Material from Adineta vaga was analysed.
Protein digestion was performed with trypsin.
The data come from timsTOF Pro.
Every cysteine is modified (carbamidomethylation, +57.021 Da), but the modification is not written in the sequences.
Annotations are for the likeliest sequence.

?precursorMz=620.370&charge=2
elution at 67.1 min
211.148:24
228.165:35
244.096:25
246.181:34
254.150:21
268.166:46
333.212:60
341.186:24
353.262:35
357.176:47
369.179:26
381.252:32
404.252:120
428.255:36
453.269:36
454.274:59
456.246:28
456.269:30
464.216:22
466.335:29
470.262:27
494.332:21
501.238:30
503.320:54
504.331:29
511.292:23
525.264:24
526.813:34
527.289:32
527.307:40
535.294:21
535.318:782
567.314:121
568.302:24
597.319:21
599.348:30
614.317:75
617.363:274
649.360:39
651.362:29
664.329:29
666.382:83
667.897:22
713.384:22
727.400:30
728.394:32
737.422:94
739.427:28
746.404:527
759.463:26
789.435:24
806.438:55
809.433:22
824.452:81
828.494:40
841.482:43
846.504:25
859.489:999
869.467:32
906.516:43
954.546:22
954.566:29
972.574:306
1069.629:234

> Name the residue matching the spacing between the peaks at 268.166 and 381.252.
They sit 113.086 apart, and that matches leucine or isoleucine (L/I) (residue mass 113.084).

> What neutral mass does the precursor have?
By the relation M = (m/z − 1.00728) × 2, M is 1238.725 Da.

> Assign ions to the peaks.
[(246.181, "y2+"), (268.166, "b3+"), (333.212, "y3+"), (357.176, "int(LEN)"), (381.252, "b4+"), (404.252, "y4+"), (453.269, "int(PLLE)"), (456.246, "int(LENV)"), (470.262, "int(LLEN)"), (494.332, "b5+"), (503.320, "y5+"), (535.318, "y10++"), (567.314, "int(PLLEN)"), (599.348, "y6-H2O+"), (617.363, "y6+"), (666.382, "int(PLLENV)"), (728.394, "y7-H2O+"), (737.422, "b7+"), (746.404, "y7+"), (841.482, "y8-H2O+"), (859.489, "y8+"), (954.566, "y9-H2O+"), (972.574, "y9+"), (1069.629, "y10+")]

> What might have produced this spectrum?
GLPLLENVASVK
How sure: high

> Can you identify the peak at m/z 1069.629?
The signal at m/z 1069.629 corresponds to y10+, namely the last 10 residues (PLLENVASVK), charge 1+.

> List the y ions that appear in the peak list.
y2, y3, y4, y5, y6, y7, y8, y9 and y10.